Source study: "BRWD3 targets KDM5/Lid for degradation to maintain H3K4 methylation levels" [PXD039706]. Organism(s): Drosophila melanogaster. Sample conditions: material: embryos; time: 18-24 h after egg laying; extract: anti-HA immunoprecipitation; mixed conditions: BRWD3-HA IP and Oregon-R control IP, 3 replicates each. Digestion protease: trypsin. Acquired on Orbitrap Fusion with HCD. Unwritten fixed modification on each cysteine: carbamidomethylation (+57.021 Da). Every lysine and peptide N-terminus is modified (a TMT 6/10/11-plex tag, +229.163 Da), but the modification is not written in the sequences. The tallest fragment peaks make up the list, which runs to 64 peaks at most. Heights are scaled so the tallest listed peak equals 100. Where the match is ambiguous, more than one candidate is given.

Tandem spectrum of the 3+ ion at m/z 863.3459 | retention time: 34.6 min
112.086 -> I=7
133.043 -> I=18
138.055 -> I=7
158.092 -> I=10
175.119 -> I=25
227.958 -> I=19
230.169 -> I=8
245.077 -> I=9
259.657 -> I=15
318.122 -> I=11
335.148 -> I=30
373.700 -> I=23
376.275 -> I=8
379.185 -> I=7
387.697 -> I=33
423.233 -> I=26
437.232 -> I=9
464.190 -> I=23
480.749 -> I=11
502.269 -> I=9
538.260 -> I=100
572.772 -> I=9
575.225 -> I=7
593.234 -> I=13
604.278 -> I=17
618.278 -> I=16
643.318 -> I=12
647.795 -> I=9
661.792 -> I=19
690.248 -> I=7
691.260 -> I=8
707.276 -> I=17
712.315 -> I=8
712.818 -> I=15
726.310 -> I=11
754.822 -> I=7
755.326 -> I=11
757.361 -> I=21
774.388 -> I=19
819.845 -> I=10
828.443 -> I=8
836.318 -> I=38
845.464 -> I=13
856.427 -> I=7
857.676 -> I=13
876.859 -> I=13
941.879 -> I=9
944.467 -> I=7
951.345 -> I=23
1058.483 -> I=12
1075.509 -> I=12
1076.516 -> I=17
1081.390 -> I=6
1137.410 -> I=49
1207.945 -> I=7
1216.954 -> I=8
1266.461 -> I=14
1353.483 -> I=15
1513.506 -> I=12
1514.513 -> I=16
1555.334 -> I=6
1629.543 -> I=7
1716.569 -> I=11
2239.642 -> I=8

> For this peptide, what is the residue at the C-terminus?
Arginine, i.e. R.

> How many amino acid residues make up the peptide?
19 amino acid residues.

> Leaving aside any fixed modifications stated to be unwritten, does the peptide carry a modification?
Negative.

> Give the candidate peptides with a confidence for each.
RCNNVSDCSEGEDENEECR, near certain

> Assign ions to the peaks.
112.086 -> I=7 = immonium R-NH3
133.043 -> I=18 = immonium C(cam)
138.055 -> I=7 = ?
158.092 -> I=10 = y1-NH3
175.119 -> I=25 = y1
227.958 -> I=19 = ?
230.169 -> I=8 = intact tag
245.077 -> I=9 = ED internal
259.657 -> I=15 = ?
318.122 -> I=11 = y2-NH3
335.148 -> I=30 = y2
373.700 -> I=23 = ?
376.275 -> I=8 = ?
379.185 -> I=7 = b4-NH3(2+)
387.697 -> I=33 = b4(2+)
423.233 -> I=26 = ?
437.232 -> I=9 = b5(2+)
464.190 -> I=23 = y3
480.749 -> I=11 = b6(2+)
502.269 -> I=9 = ?
538.260 -> I=100 = b7(2+)
572.772 -> I=9 = ?
575.225 -> I=7 = y4-H2O
593.234 -> I=13 = y4
604.278 -> I=17 = ?
618.278 -> I=16 = b8(2+)
643.318 -> I=12 = b3-NH3
647.795 -> I=9 = ?
661.792 -> I=19 = b9(2+)
690.248 -> I=7 = y5-NH3
691.260 -> I=8 = ?
707.276 -> I=17 = y5
712.315 -> I=8 = ?
712.818 -> I=15 = ?
726.310 -> I=11 = b10(2+)
754.822 -> I=7 = b11(2+)
755.326 -> I=11 = b11(2+) isotope
757.361 -> I=21 = b4-NH3
774.388 -> I=19 = b4
819.845 -> I=10 = ?
828.443 -> I=8 = ?
836.318 -> I=38 = y6
845.464 -> I=13 = ?
856.427 -> I=7 = b5-NH3
857.676 -> I=13 = precursor-NH3(3+)
876.859 -> I=13 = b13(2+)
941.879 -> I=9 = ?
944.467 -> I=7 = ?
951.345 -> I=23 = y7
1058.483 -> I=12 = b7-NH3
1075.509 -> I=12 = b7
1076.516 -> I=17 = ?
1081.390 -> I=6 = ?
1137.410 -> I=49 = y9
1207.945 -> I=7 = ?
1216.954 -> I=8 = ?
1266.461 -> I=14 = y10
1353.483 -> I=15 = y11
1513.506 -> I=12 = y12
1514.513 -> I=16 = y12 isotope
1555.334 -> I=6 = ?
1629.543 -> I=7 = ?
1716.569 -> I=11 = ?
2239.642 -> I=8 = ?